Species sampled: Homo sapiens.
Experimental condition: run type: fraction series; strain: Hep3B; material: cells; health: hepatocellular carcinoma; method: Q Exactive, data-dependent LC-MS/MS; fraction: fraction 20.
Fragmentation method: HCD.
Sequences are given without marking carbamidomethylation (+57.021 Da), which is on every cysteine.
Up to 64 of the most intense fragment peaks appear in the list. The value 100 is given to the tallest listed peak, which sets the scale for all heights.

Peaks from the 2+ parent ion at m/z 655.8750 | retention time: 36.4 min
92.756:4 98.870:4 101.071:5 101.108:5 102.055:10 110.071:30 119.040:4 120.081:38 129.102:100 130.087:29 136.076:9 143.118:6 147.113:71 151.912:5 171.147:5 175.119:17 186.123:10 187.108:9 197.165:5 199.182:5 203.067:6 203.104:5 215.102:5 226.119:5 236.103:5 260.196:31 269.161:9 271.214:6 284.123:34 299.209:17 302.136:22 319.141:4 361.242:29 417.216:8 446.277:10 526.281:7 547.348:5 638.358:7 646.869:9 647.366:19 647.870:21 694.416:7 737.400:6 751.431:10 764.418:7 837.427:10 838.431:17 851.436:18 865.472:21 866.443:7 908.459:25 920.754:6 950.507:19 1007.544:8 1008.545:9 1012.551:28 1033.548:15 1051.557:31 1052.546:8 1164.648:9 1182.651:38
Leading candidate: KGIFNGFSVTLK
ID confidence: firm
Also possible: none found
PTMs: none; Monoisotopic mass: 1309.7394 Da; Matched intensity: 68%; Cleavages seen: 11 of 11; Residues whose order the peaks leave open: none
Ions assigned:
129.10 → y1-H2O
147.11 → y1
1182.65 → y11
120.08 → imm(F)
260.20 → y2
1051.56 → b10
361.24 → y3
130.09 → y1-NH3
1012.55 → y9
865.47 → y8
647.87 → p-NH3 2+ M+1
647.37 → p-NH3 2+
950.51 → b9
851.44 → b8
299.21 → b3
1033.55 → b10-H2O
751.43 → y7
186.12 → b2
446.28 → b4
646.87 → p-H2O 2+
187.11 → SV internal
1164.65 → b11
417.22 → b8-H2O 2+
526.28 → b10 2+
694.42 → y6
764.42 → b7
271.21 → a3
101.11 → a1
547.35 → y5
319.14 → FNG internal